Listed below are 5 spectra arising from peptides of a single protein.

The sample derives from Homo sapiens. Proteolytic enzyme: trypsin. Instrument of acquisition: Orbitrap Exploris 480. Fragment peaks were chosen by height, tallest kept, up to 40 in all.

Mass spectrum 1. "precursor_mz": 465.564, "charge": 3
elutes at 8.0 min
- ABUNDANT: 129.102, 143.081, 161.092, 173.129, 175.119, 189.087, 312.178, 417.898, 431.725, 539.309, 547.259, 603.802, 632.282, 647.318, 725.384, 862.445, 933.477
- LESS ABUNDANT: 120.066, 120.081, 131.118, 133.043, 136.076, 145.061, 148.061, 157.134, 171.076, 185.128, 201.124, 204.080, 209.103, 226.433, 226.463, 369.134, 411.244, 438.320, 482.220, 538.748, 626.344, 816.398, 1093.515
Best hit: TSLC(+57.02)AHWQVHR
Conf.: very strong
Competing matches: nothing close
Peak annotations: [(725.384, "y5"), (547.259, "y8 2+"), (161.092, "a2"), (603.802, "y9 2+"), (647.318, "y10 2+"), (431.725, "y6 2+"), (175.119, "y1"), (539.309, "y4"), (862.445, "y6"), (173.129, "int. SL-CO"), (189.087, "b2"), (933.477, "y7"), (312.178, "y2"), (411.244, "y3"), (133.043, "Imm-C(cam)"), (171.076, "b2-H2O"), (209.103, "int. AH"), (538.748, "y8-NH3 2+"), (369.134, "int. C(+57.02)AH"), (201.124, "int. SL"), (1093.515, "y8"), (482.220, "int. LC(+57.02)AH")]

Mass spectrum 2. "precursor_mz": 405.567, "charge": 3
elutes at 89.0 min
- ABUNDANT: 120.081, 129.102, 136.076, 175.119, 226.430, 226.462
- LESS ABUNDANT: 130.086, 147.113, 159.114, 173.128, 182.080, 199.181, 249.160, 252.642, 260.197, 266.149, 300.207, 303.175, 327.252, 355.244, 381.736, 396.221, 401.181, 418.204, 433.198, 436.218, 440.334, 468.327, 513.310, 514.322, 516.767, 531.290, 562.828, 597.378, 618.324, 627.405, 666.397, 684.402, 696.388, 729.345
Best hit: RVVIESLQDR
Conf.: very strong
Competing matches: nothing close
Peak annotations: [(120.081, "b2-NH3 2+"), (175.119, "y1"), (468.327, "b4"), (418.204, "y3"), (355.244, "b3"), (618.324, "y5"), (684.402, "b6"), (327.252, "a3"), (597.378, "b5"), (531.290, "y4"), (440.334, "a4"), (729.345, "y6-H2O"), (666.397, "b6-H2O"), (266.149, "y4 2+"), (401.181, "y3-NH3")]

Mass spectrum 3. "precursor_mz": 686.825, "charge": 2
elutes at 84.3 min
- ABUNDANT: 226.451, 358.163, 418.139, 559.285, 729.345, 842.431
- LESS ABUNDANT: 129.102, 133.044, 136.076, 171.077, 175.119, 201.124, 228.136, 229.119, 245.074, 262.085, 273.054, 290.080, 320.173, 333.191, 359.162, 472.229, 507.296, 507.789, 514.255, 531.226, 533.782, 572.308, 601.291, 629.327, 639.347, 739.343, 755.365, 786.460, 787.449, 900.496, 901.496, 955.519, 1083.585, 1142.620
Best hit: C(+57.02)EQLIQSHMAR
Conf.: very strong
Competing matches: nothing close
Peak annotations: [(729.345, "y6"), (418.139, "b3"), (842.431, "y7"), (601.291, "y5"), (262.085, "a2"), (1083.585, "y9"), (955.519, "y8"), (290.080, "b2"), (531.226, "b4"), (175.119, "y1"), (133.044, "a1"), (514.255, "y4"), (533.782, "y9-NH3 2+")]

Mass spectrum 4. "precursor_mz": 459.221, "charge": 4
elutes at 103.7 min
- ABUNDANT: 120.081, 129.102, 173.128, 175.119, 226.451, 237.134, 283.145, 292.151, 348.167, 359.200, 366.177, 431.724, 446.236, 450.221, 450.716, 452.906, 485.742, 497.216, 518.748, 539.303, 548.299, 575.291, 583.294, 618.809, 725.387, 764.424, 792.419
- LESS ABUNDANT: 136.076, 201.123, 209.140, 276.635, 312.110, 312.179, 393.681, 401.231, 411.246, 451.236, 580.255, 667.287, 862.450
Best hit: HVEMTSLCAHWQVHR
Conf.: very strong
Competing matches: nothing close
Peak annotations: [(725.387, "y5"), (175.119, "y1"), (366.177, "b3"), (518.748, "y8 2+"), (539.303, "y4"), (431.724, "y6 2+"), (237.134, "b2"), (348.167, "b3-H2O"), (618.809, "y10 2+"), (497.216, "b4"), (575.291, "y9 2+"), (209.140, "a2"), (312.110, "int. CAH"), (862.450, "y6"), (411.246, "y3"), (580.255, "b5-H2O"), (312.179, "y2"), (667.287, "b6-H2O")]

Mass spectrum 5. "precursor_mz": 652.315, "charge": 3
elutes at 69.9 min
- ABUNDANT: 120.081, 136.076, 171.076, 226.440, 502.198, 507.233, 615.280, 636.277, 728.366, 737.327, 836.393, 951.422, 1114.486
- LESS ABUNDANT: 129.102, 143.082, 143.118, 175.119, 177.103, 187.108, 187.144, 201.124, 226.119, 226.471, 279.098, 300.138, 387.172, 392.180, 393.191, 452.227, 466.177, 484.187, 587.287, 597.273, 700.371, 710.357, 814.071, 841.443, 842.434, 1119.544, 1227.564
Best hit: PMASDLLLYDVTENSMR
Conf.: very strong
Competing matches: nothing close
Peak annotations: [(737.327, "y6"), (136.076, "Imm-Y"), (951.422, "y8"), (728.366, "b7"), (615.280, "b6"), (1114.486, "y9"), (636.277, "y5"), (836.393, "y7"), (502.198, "b5"), (507.233, "y4"), (279.098, "int. YD"), (841.443, "b8"), (175.119, "y1"), (700.371, "a7"), (392.180, "int. LYD"), (300.138, "b3"), (393.191, "y3"), (484.187, "b5-H2O"), (1119.544, "b10"), (597.273, "b6-H2O"), (201.124, "int. VT"), (587.287, "a6"), (710.357, "b7-H2O"), (1227.564, "y10"), (387.172, "b4")]

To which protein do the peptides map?
Collagen alpha-1(XIV) chain (COL14A1, Q05707).